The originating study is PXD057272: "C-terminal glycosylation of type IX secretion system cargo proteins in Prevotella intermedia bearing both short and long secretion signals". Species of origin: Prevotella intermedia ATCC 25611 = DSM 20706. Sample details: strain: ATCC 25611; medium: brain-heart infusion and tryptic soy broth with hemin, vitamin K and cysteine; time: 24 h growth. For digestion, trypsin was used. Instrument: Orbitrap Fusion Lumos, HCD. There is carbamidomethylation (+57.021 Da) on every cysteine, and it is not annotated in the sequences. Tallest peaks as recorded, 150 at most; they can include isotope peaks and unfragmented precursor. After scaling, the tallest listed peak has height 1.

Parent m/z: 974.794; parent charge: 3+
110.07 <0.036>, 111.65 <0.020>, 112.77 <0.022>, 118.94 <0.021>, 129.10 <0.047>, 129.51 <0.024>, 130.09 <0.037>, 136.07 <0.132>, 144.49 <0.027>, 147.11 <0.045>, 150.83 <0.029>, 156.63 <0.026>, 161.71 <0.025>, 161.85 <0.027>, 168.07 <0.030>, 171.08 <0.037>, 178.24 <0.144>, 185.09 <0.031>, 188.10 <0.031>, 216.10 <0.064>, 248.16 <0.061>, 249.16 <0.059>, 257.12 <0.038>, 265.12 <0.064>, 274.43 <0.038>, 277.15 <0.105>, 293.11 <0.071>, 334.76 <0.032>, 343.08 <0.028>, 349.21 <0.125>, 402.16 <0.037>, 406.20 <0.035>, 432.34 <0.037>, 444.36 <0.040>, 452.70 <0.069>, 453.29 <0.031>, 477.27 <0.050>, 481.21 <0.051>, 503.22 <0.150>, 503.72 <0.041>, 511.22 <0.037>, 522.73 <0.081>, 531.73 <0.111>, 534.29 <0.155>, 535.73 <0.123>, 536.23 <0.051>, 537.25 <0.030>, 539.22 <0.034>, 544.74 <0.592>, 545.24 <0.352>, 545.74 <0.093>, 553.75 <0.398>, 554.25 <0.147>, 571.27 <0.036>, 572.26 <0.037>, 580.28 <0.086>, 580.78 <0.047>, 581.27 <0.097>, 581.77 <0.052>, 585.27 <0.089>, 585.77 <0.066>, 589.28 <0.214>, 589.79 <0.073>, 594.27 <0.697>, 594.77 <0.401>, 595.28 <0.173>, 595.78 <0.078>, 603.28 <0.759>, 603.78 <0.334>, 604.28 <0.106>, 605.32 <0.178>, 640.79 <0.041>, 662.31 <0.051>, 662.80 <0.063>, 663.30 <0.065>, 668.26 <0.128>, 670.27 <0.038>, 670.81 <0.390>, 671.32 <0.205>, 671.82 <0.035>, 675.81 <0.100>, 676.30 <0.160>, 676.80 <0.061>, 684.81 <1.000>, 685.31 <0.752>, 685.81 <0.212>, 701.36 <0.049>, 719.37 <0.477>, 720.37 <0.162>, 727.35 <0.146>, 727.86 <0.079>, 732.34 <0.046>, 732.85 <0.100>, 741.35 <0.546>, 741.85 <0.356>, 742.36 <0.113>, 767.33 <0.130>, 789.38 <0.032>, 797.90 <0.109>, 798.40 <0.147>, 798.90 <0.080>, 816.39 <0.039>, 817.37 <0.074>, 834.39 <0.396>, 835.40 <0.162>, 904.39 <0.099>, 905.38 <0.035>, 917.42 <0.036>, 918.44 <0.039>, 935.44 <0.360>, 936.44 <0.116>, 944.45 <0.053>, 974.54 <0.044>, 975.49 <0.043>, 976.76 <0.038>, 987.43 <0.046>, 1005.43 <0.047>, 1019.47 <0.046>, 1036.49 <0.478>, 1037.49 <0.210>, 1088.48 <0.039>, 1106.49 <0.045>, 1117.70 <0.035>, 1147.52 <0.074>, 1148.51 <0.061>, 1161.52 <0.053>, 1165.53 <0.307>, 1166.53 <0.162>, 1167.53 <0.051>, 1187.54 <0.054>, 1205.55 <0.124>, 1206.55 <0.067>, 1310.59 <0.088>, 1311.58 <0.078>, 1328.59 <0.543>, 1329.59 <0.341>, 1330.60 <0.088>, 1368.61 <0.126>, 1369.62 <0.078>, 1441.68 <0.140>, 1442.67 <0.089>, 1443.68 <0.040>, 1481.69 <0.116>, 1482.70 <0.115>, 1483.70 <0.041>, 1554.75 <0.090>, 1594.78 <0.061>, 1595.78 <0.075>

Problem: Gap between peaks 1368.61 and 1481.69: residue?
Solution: Taking the difference yields 113.08, in agreement with leucine or isoleucine (L/I), residue mass 113.08.

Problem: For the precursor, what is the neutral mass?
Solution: Computed: 2921.360 Da. Method: (m/z − 1.00728) × 3.

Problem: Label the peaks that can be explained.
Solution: y(1) (147.11), y(2) (248.16), y(3) (349.21), y(4) (477.27), y(5) (534.29), y(6) (605.32), y(7) (719.37), y(8) (834.39), y(9) (935.44), y(10) (1036.49), y(11) (1165.53), y(12) (1328.59), y(13) (1441.68), y(14) (1554.75), b(2) (216.10), b(4) (402.16), b(5) (539.22), b(6) (668.26), b(7) (767.33), b(8) (904.39), b(8)++ (452.70), b(9) (1005.43), b(9)++ (503.22), b(10) (1106.49), b(10)++ (553.75), b(11) (1205.55), b(11)++ (603.28), b(12) (1368.61), b(12)++ (684.81), b(13) (1481.69), b(13)++ (741.35), b(14) (1594.78), b(14)++ (797.90), y(1)-H2O (129.10), y(1)-NH3 (130.09), y(7)-H2O (701.36), y(8)-H2O (816.39), y(8)-NH3 (817.37), y(9)-H2O (917.42), y(11)-H2O (1147.52), y(12)-H2O (1310.59), b(9)-H2O (987.43), b(10)-H2O (1088.48), b(10)-H2O++ (544.74), b(11)-H2O (1187.54), b(11)-H2O++ (594.27), b(12)-H2O++ (675.81), b(12)-NH3++ (676.30), b(13)-H2O++ (732.34), b(13)-NH3++ (732.85), b(14)-NH3++ (789.38), a(2) (188.10), a(5) (511.22), int YL-CO (249.16), int AGQ (257.12), int YE-CO (265.12), int YL (277.15), int YE (293.11), int IYE (406.20), imm(H) (110.07), imm(Y) (136.07), b(9)++ isotope (503.72), b(10)-H2O++ isotope (545.24), b(10)-H2O++ 2nd isotope (545.74), b(10)++ isotope (554.25), b(11)-H2O++ isotope (594.77), b(11)-H2O++ 2nd isotope (595.28), b(11)-H2O++ 3rd isotope (595.78), b(11)++ isotope (603.78), b(11)++ 2nd isotope (604.28), b(12)-NH3++ isotope (676.80), b(12)++ isotope (685.31), b(12)++ 2nd isotope (685.81), y(7) isotope (720.37), b(13)++ isotope (741.85), b(13)++ 2nd isotope (742.36), b(14)++ isotope (798.40), b(14)++ 2nd isotope (798.90), y(8) isotope (835.40), y(9) isotope (936.44), y(10) isotope (1037.49), y(11)-H2O isotope (1148.51), y(11) isotope (1166.53), y(11) 2nd isotope (1167.53), b(11) isotope (1206.55), y(12) isotope (1329.59), y(12) 2nd isotope (1330.60), b(12) isotope (1369.62), y(13) isotope (1442.67), y(13) 2nd isotope (1443.68), b(13) isotope (1482.70), b(13) 2nd isotope (1483.70), b(14) isotope (1595.78)

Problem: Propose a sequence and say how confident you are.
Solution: NTADHEVHTTVYLIYETTN(+0.98)NAGQTTK (prob. 0.98)

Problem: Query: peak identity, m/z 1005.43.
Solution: The ion b(9) accounts for m/z 1005.43: the first 9 residues (NTADHEVHT), charge 1+.

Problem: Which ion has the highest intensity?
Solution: At m/z 684.81 the ion is b(12)++, which denotes the first 12 residues (NTADHEVHTTVY), charge 2+.